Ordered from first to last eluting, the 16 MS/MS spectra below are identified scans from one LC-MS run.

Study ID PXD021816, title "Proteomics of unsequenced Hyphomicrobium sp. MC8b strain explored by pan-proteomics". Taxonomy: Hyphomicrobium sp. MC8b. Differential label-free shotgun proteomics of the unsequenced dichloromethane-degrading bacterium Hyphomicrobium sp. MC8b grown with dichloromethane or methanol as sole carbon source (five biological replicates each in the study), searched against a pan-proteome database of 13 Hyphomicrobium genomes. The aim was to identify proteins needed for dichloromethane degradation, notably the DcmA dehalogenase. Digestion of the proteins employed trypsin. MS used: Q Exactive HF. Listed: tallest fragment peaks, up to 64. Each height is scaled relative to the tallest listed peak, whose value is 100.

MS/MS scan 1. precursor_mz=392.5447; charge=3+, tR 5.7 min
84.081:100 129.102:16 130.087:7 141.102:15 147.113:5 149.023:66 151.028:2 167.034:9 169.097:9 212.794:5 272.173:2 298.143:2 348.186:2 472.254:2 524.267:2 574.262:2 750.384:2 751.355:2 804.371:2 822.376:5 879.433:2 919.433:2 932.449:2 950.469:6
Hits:
  KPAEVRM(+15.99)GSGK (0.90)
PTMs: oxidation on M7
Monoisotopic mass: 1174.6128 Da
Error: -0.5 ppm
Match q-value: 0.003
Neutral mass: 1174.612 Da
Explained peaks: {"immonium K-NH3": 84.081, "y1-H2O": 129.102, "y1-NH3": 130.087, "y9": 950.469, "y1": 147.113, "y7": 750.384, "y9-H2O": 932.449, "y4": 348.186, "y8": 879.433, "y10 2+": 524.267}

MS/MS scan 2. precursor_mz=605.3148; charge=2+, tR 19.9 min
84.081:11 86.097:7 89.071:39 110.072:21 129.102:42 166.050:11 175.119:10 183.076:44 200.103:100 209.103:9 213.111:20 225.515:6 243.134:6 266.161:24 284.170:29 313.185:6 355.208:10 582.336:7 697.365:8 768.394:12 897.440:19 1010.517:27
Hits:
  AQLEADNLAHK (0.99)
PTMs: none
Monoisotopic mass: 1208.6149 Da
Error: +0.1 ppm
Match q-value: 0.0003
Neutral mass: 1208.615 Da
Explained peaks: {"b2": 200.103, "b2-NH3": 183.076, "y1-H2O": 129.102, "y2": 284.170, "y9": 1010.517, "y2-H2O": 266.161, "immonium H": 110.072, "y8": 897.440, "y7": 768.394, "immonium K-NH3": 84.081, "y3": 355.208, "internal AH": 209.103, "y6": 697.365, "y5": 582.336, "immonium L/I": 86.097, "b3": 313.185, "internal LE": 243.134}

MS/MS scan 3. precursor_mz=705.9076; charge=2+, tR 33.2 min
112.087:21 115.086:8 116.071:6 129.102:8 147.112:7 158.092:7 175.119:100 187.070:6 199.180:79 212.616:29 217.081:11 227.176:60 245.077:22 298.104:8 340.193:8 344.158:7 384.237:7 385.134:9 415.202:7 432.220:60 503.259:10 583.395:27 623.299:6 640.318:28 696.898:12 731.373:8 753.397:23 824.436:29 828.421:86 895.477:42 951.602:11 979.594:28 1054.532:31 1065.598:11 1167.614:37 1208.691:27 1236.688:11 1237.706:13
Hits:
  IILSRPAVEAGER (0.90)
PTMs: none
Monoisotopic mass: 1409.7991 Da
Error: +1.1 ppm
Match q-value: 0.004
Neutral mass: 1409.801 Da
Explained peaks: {"y1": 175.119, "y8": 828.421, "a2": 199.180, "y4": 432.220, "b2": 227.176, "y11-NH3": 1167.614, "y10-NH3": 1054.532, "b9": 979.594, "b5": 583.395, "immonium R-NH3": 112.087, "precursor-H2O 2+": 696.898, "b12": 1236.688, "a9": 951.602, "y7": 731.373, "y3-NH3": 344.158, "y1-NH3": 158.092, "internal GE": 187.070}

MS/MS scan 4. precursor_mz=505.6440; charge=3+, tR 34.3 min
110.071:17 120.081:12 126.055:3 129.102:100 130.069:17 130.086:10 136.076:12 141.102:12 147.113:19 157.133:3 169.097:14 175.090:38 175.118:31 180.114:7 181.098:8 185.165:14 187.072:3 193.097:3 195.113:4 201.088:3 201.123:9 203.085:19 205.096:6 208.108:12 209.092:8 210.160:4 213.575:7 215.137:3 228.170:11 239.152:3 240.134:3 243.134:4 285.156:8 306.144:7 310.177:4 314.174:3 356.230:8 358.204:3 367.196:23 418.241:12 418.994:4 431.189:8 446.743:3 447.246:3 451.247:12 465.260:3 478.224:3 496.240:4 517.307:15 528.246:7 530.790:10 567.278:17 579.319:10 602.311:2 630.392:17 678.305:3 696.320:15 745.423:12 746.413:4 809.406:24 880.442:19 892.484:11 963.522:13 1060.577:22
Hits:
  KAQHHLVSALGILK (0.90)
PTMs: none
Monoisotopic mass: 1513.9093 Da
Error: +0.6 ppm
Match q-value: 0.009
Protein: Glycosyltransferase involved in cell wall bisynthesis (SAMN04488557_0266, A0A1I7MU90)
Neutral mass: 1513.910 Da
Explained peaks: {"y1-H2O": 129.102, "y1": 147.113, "immonium H": 110.071, "b8 2+": 451.247, "y1-NH3": 130.086, "b6 2+": 358.204, "b4-H2O": 447.246, "b4": 465.260, "b5": 602.311}

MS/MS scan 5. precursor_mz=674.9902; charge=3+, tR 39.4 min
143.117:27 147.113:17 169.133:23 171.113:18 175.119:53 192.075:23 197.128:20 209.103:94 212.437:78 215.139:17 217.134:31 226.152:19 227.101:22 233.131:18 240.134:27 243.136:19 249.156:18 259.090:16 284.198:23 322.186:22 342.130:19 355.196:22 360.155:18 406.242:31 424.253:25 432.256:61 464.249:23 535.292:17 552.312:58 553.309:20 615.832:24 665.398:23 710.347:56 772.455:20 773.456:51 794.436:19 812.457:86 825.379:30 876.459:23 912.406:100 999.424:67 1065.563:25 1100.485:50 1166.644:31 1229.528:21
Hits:
  (-17.03)-QIKAQIEETSSDYDREK (0.99)
PTMs: cyclisation to pyroglutamate on the N-terminus
Monoisotopic mass: 2021.9542 Da
Error: -2.7 ppm
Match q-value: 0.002
Protein: Chaperonin GroEL (groEL, A0A1I7MYD5)
Neutral mass: 2021.949 Da
Explained peaks: {"y7": 912.406, "y3": 432.256, "b5": 552.312, "y5": 710.347, "y9": 1100.485, "b4-H2O": 406.242, "y6": 825.379, "b4": 424.253, "b6": 665.398, "y10": 1229.528, "a2": 197.128, "b7": 794.436, "y1": 147.113, "b5-NH3": 535.292}

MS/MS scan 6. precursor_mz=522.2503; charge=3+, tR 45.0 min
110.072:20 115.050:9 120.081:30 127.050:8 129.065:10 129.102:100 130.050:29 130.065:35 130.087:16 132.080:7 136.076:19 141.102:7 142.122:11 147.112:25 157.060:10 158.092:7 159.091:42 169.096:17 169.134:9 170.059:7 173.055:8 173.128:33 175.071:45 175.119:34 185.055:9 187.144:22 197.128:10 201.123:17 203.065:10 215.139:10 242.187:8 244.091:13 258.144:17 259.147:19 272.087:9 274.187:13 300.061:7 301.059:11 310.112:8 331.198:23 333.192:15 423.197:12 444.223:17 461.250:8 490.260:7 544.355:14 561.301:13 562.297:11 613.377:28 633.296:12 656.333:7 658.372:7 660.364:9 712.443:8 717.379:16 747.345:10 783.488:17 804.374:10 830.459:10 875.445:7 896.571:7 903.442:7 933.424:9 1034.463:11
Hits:
  DSSLKTWNGDQWK (0.99)
PTMs: none
Monoisotopic mass: 1563.7318 Da
Error: -1.7 ppm
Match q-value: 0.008
Neutral mass: 1563.729 Da
Explained peaks: {"y1-H2O": 129.102, "a2": 175.071, "immonium W": 159.091, "y1": 147.112, "y3-NH3": 444.223, "y1-NH3": 130.087, "y2": 333.192, "y5": 633.296, "y8": 1034.463, "b2": 203.065, "y6": 747.345, "b2-H2O": 185.055, "y7": 933.424, "b3-H2O": 272.087, "y3": 461.250}

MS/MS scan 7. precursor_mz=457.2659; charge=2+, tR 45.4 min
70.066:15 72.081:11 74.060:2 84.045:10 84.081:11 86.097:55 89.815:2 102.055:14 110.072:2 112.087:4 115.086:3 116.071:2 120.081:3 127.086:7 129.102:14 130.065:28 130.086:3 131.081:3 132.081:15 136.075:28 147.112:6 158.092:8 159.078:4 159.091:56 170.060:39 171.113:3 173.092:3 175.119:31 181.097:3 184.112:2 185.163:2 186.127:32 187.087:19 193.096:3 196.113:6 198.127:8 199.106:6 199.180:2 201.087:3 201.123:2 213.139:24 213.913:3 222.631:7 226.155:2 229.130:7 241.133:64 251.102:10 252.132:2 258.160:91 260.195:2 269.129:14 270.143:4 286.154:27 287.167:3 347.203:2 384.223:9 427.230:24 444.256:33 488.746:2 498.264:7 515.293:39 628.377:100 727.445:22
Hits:
  WVIAPTAR (0.99)
PTMs: none
Monoisotopic mass: 912.5181 Da
Error: -1.0 ppm
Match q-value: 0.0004
Protein: Uroporphyrinogen decarboxylase (hemE, A0A1I7NSN7)
Neutral mass: 912.517 Da
Explained peaks: {"y6": 628.377, "a2": 258.160, "immonium W": 159.091, "immonium L/I": 86.097, "y5": 515.293, "y4": 444.256, "y1": 175.119, "b2": 286.154, "y4-NH3": 427.230, "y7": 727.445, "immonium P": 70.066, "immonium V": 72.081, "y1-NH3": 158.092, "y5-NH3": 498.264, "y2-NH3": 229.130, "y4 2+": 222.631, "internal PT": 199.106, "immonium R-NH3": 112.087, "internal APT": 270.143, "internal PT-H2O": 181.097, "internal TA": 173.092, "internal PT-CO": 171.113, "y3": 347.203, "internal APT-H2O": 252.132, "immonium T": 74.060}

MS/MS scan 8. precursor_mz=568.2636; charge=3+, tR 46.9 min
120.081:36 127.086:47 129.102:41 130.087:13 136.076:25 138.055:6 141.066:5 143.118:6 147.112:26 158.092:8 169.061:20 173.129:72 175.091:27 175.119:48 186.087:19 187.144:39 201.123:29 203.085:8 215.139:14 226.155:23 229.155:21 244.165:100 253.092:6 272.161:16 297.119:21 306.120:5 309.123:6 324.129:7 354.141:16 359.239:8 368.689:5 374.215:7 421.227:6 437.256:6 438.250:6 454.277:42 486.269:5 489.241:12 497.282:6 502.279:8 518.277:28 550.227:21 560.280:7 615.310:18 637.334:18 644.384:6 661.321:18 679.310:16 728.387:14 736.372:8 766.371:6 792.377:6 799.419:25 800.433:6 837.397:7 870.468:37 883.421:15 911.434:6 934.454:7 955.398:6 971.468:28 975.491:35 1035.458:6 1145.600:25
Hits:
  TLDRDYFMTADQAR (0.90)
PTMs: none
Monoisotopic mass: 1701.7781 Da
Error: -5.3 ppm
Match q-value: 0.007
Neutral mass: 1701.769 Da
Explained peaks: {"y1": 175.119, "a2": 187.144, "immonium F": 120.081, "immonium Y": 136.076, "y6": 661.321, "b2": 215.139, "y4": 489.241, "y1-NH3": 158.092, "y3": 374.215, "y5": 560.280, "b7": 911.434, "y7": 792.377, "b4": 486.269}

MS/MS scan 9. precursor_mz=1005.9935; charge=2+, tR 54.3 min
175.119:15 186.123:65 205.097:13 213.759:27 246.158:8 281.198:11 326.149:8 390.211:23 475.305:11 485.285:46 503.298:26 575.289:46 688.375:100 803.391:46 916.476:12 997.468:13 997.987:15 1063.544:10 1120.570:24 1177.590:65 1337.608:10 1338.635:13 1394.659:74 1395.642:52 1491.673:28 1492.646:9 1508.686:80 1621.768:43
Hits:
  FGGKLNGC(+57.02)GGFIDISQNAR (0.99)
PTMs: carbamidomethylation on C8
Monoisotopic mass: 2009.9741 Da
Error: -0.8 ppm
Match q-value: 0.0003
Protein: Propionate CoA-transferase (SAMN04488557_2737, A0A1I7NQ60)
Neutral mass: 2009.972 Da
Explained peaks: {"y6": 688.375, "y14": 1508.686, "y13": 1394.659, "internal GK": 186.123, "y11": 1177.590, "y5": 575.289, "b5-H2O": 485.285, "y7": 803.391, "y15": 1621.768, "y14-NH3": 1491.673, "b5": 503.298, "y10": 1120.570, "b4": 390.211, "y1": 175.119, "b2": 205.097, "precursor-NH3 2+": 997.468, "y8": 916.476, "y9": 1063.544, "y12": 1337.608, "y2": 246.158}

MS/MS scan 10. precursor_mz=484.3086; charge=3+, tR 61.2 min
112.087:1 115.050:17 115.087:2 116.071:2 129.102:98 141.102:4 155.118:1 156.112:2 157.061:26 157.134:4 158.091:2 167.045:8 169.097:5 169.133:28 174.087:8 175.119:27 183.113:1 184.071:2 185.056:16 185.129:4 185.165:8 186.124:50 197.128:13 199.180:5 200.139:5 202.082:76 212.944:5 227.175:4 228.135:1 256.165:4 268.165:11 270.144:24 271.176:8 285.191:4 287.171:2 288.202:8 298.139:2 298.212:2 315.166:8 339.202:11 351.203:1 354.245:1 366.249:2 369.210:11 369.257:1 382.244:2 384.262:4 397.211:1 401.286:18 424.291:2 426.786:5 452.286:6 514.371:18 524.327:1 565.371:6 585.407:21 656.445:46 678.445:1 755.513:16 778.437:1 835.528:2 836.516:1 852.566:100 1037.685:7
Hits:
  SNIVGKPVAALLLR (0.99)
PTMs: none
Monoisotopic mass: 1449.9031 Da
Error: +0.6 ppm
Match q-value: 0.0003
Neutral mass: 1449.904 Da
Explained peaks: {"y8": 852.566, "b2": 202.082, "internal GK": 186.124, "y6": 656.445, "internal PV-CO": 169.133, "y1": 175.119, "y5": 585.407, "y4": 514.371, "y3": 401.286, "b2-NH3": 185.056, "y7": 755.513, "internal PV": 197.128, "internal PVA": 268.165, "internal PVAA": 339.202, "y2": 288.202, "b3": 315.166, "a2": 174.087, "y2-NH3": 271.176, "y10": 1037.685, "internal PVAALL": 565.371, "internal PVAAL": 452.286, "internal LL-CO": 199.180, "internal NI-CO": 200.139, "y8 2+": 426.786, "internal AAL": 256.165, "internal VGK": 285.191, "internal LL": 227.175, "internal AL-CO": 157.134, "internal AL": 185.129, "y3-NH3": 384.262, "y1-NH3": 158.091, "internal ALL": 298.212, "a3": 287.171, "b3-NH3": 298.139, "b2-H2O": 184.071, "internal VGKP": 382.244, "immonium R-NH3": 112.087, "b4-NH3": 397.211, "internal NI": 228.135}

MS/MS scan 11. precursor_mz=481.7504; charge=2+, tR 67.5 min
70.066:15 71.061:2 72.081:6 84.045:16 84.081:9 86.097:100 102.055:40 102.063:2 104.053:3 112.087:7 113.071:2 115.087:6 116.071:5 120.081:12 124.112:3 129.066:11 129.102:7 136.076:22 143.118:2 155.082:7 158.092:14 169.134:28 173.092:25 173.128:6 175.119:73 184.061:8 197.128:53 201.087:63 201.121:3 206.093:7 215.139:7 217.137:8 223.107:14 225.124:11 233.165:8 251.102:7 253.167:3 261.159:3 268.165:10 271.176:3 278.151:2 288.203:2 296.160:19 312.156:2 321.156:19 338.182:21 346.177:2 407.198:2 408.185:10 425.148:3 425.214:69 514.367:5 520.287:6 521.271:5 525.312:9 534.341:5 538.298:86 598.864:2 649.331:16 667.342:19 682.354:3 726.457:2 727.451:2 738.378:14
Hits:
  (-17.03)-QIAELSYR (0.99)
PTMs: cyclisation to pyroglutamate on the N-terminus
Monoisotopic mass: 961.4869 Da
Error: -0.7 ppm
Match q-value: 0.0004
Protein: Vitamin B12-dependent ribonucleotide reductase (SAMN04488557_1937, A0A1I7NFM8)
Neutral mass: 961.486 Da
Explained peaks: {"immonium L/I": 86.097, "y4": 538.298, "y1": 175.119, "y3": 425.214, "internal AE": 201.087, "a2": 197.128, "immonium E": 102.055, "internal AE-CO": 173.092, "immonium Y": 136.076, "y2": 338.182, "y2-NH3": 321.156, "b3": 296.160, "y5": 667.342, "a1": 84.045, "y5-H2O": 649.331, "internal SY-CO": 223.107, "y1-NH3": 158.092, "y6": 738.378, "b2": 225.124, "y3-NH3": 408.185, "a3": 268.165, "internal SY": 251.102, "immonium R-NH3": 112.087, "y4-H2O": 520.287, "internal LS-CO": 173.128, "internal LS": 201.121, "b3-H2O": 278.151}

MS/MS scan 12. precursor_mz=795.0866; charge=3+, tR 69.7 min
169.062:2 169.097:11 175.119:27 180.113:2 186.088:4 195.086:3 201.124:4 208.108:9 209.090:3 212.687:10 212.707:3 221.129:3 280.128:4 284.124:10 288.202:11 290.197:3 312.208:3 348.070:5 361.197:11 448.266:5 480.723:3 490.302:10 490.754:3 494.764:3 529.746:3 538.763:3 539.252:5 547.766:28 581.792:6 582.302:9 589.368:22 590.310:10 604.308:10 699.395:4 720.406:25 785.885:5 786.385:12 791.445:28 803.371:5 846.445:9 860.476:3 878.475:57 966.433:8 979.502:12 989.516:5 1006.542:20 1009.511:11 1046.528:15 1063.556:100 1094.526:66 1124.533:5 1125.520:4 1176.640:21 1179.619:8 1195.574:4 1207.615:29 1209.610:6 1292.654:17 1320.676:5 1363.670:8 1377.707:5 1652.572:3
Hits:
  KYRPATFDDLIGQSAMVTTLR (0.99)
PTMs: none
Monoisotopic mass: 2382.2366 Da
Error: +0.6 ppm
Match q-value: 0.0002
Neutral mass: 2382.238 Da
Explained peaks: {"y10": 1063.556, "b9": 1094.526, "y8": 878.475, "b10": 1207.615, "y7": 791.445, "b9 2+": 547.766, "y1": 175.119, "y6": 720.406, "y5": 589.368, "y11": 1176.640, "y9": 1006.542, "b8": 979.502, "y2": 288.202, "internal PA": 169.097, "b10 2+": 604.308, "y4": 490.302, "a10": 1179.619, "b3": 448.266, "b12": 1377.707, "y9-NH3": 989.516, "b9-NH3 2+": 539.252, "b6-H2O": 699.395, "internal VT": 201.124, "internal GQ": 186.088, "b9-H2O 2+": 538.763, "y9-H2O 2+": 494.764}

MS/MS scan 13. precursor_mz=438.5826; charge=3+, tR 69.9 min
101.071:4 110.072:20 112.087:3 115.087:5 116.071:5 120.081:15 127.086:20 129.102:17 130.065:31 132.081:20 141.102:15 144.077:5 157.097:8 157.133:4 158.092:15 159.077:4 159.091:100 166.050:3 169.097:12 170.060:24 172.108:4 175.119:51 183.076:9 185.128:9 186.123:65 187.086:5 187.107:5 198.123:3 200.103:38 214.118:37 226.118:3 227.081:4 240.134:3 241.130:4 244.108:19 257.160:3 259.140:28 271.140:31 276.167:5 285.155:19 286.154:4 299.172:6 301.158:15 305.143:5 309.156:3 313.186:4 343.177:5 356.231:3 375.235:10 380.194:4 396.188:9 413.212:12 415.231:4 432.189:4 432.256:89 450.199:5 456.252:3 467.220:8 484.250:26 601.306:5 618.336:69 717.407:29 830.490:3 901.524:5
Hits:
  NVAQAVIWGVTR (0.95)
PTMs: none
Monoisotopic mass: 1312.7252 Da
Error: +0.6 ppm
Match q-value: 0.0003
Protein: Cytochrome c, mono-and diheme variants (SAMN04488557_1032, A0A1I7N1W1)
Neutral mass: 1312.726 Da
Explained peaks: {"immonium W": 159.091, "y4": 432.256, "y5": 618.336, "a2": 186.123, "y1": 175.119, "internal AQ": 200.103, "b2": 214.118, "internal AQA": 271.140, "y2-NH3": 259.140, "b5": 484.250, "internal WG": 244.108, "b3": 285.155, "internal GV-CO": 129.102, "y5-NH3 2+": 301.158, "y1-NH3": 158.092, "b4": 413.212, "y3": 375.235, "b4-NH3": 396.188, "internal GV": 157.097, "b5-NH3": 467.220, "internal VAQ": 299.172, "y5-NH3": 601.306, "y2": 276.167, "internal WGV": 343.177, "y8": 901.524, "internal AQ-CO": 172.108, "immonium Q": 101.071, "y4-NH3": 415.231, "y7": 830.490, "immonium R-NH3": 112.087, "a3": 257.160}

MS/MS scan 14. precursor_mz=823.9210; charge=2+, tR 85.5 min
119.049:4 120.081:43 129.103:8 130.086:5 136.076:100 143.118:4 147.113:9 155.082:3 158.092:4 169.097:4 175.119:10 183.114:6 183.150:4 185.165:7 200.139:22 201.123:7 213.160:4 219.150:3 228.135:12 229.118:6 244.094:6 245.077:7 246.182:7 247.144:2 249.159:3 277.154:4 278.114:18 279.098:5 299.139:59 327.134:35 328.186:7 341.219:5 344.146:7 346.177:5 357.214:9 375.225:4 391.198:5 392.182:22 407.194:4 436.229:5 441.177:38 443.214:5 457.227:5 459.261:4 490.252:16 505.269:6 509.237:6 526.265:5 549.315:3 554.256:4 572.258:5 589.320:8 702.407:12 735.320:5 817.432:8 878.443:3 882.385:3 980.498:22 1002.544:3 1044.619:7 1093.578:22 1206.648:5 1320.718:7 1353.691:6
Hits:
  YYNIIYDLVDEVK (0.99)
PTMs: none
Monoisotopic mass: 1645.8239 Da
Error: +2.1 ppm
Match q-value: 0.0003
Neutral mass: 1645.827 Da
Explained peaks: {"immonium Y": 136.076, "a2": 299.139, "b3": 441.177, "b2": 327.134, "y8": 980.498, "internal IYD": 392.182, "internal NI-CO": 200.139, "y9": 1093.578, "internal YN": 278.114, "y4": 490.252, "internal NI": 228.135, "y6": 702.407, "y3-H2O": 357.214, "y1": 147.113, "y1-H2O": 129.103, "y7": 817.432, "y5": 589.320, "y2": 246.182, "internal DE": 245.077, "internal VDE": 344.146, "internal DL-CO": 201.123, "y11": 1320.718, "internal DLV": 328.186, "internal LV-CO": 185.165, "internal IIYD": 505.269, "internal DL": 229.118, "internal LVDE": 457.227, "a4": 526.265, "internal YNI": 391.198, "y1-NH3": 130.086, "internal YD": 279.098, "internal NII": 341.219, "internal DLVD": 443.214, "internal LV": 213.160, "y3": 375.225, "internal IY": 277.154, "b4": 554.256, "internal IY-CO": 249.159}

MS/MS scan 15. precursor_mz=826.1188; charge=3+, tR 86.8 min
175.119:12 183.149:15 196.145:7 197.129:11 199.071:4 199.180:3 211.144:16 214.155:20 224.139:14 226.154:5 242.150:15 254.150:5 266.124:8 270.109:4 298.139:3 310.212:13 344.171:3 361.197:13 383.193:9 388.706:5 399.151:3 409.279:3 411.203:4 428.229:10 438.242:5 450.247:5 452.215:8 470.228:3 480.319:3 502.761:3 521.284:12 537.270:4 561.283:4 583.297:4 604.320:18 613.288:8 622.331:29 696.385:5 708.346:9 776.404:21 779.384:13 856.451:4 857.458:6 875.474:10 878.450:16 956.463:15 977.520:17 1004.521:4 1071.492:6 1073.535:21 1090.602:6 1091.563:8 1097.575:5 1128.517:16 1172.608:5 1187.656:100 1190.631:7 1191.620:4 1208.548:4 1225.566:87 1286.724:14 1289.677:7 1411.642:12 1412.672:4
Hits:
  HQALATPGVESVVPLVVAFAEWR (0.99)
PTMs: none
Monoisotopic mass: 2475.3274 Da
Error: +2.9 ppm
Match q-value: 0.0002
Neutral mass: 2475.335 Da
Explained peaks: {"y10": 1187.656, "b6": 622.331, "b8": 776.404, "b11-H2O": 1073.535, "b6-H2O": 604.320, "y8": 977.520, "y7": 878.450, "internal PL": 211.144, "internal PL-CO": 183.149, "y11": 1286.724, "y2": 361.197, "internal VPL": 310.212, "y6": 779.384, "b5": 521.284, "y1": 175.119, "internal VP": 197.129, "b9": 875.474, "internal PGVE": 383.193, "y5": 708.346, "b2": 266.124, "b13": 1289.677, "b9-H2O": 857.458, "y9": 1090.602, "b4": 450.247, "internal PGV": 254.150, "b12-H2O": 1172.608, "b9 2+": 438.242, "b8 2+": 388.706, "b11-H2O 2+": 537.270, "b10": 1004.521, "y4": 561.283, "internal VVPL": 409.279, "y2-NH3": 344.171, "b10 2+": 502.761, "internal PLVVA": 480.319}

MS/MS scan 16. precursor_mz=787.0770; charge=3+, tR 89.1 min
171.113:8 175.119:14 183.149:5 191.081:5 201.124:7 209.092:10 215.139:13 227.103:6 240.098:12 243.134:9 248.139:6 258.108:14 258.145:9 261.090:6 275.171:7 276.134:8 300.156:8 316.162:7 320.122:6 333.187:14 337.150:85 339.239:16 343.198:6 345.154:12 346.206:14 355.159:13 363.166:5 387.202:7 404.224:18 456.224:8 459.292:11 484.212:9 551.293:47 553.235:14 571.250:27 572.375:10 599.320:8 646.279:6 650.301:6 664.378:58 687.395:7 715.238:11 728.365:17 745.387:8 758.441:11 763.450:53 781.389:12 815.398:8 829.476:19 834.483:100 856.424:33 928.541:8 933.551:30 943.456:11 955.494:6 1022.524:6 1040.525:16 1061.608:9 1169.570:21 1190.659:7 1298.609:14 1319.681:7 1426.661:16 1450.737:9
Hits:
  (-17.03)-QPQFSPLKMEEQVAVIFAGTR (0.99)
PTMs: cyclisation to pyroglutamate on the N-terminus
Monoisotopic mass: 2358.2042 Da
Error: +2.1 ppm
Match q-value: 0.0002
Neutral mass: 2358.209 Da
Explained peaks: {"y8": 834.483, "b3": 337.150, "y6": 664.378, "y7": 763.450, "y5": 551.293, "y9": 933.551, "b5": 571.250, "b10": 1169.570, "y4": 404.224, "internal PLKMEE": 728.365, "b12": 1426.661, "b9": 1040.525, "internal PLK": 339.239, "y3": 333.187, "y1": 175.119, "internal EQ": 258.108, "b5-H2O": 553.235, "b11": 1298.609, "b7": 781.389, "internal EQ-H2O": 240.098, "internal QFS-H2O": 345.154, "b2": 209.092, "y10": 1061.608, "y13": 1450.737, "internal PLKME": 599.320, "internal QF": 276.134, "internal VA": 171.113, "y11": 1190.659, "y4-NH3": 387.202, "y3-NH3": 316.162, "y12": 1319.681, "internal QF-CO": 248.139, "b3-NH3": 320.122, "b9-H2O": 1022.524, "internal ME": 261.090, "b6-H2O": 650.301, "internal QFS": 363.166, "b2-H2O": 191.081}